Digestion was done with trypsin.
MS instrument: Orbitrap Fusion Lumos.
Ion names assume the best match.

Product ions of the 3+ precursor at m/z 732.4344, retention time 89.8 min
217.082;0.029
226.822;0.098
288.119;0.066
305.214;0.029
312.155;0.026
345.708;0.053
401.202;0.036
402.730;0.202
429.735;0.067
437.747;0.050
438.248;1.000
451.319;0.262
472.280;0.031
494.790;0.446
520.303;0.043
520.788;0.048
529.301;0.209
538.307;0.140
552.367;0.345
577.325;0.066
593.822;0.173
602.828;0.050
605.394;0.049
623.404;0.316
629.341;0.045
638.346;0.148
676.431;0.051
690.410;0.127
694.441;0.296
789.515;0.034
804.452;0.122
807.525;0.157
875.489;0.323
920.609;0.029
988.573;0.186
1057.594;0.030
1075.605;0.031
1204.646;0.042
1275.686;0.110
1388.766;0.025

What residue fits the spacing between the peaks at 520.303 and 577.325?
Observed difference: 57.022. Matching residue: glycine (G). Residue mass: 57.021.

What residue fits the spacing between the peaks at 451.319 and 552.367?
With a residue mass of 101.048, threonine (T) matches the gap of 101.048.

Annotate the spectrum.
y1 +K[+304.2071] at 451.319; y2 +T at 552.367; y3 +A at 623.404; y4 +A at 694.441; y5 +I at 807.525; y6 +I at 920.609; b2 +[+304.2071]-SQ at 520.303; b3 +G at 577.325; b4 +L at 690.410; b5 +N at 804.452; b6 +A at 875.489; b7 +L at 988.573; b8 +S at 1075.605; b9 +E at 1204.646; b10 +A at 1275.686; b11 +I at 1388.766; y3-H2O at 605.394; y4-H2O at 676.431; y5-H2O at 789.515; b8-H2O at 1057.594; int. SE at 217.082; int. SEA at 288.119; int. ALSE at 401.202; tag ion at 305.214

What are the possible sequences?
[+304.2071]-SQGLNALSEAIIAATK[+304.2071] (0.99)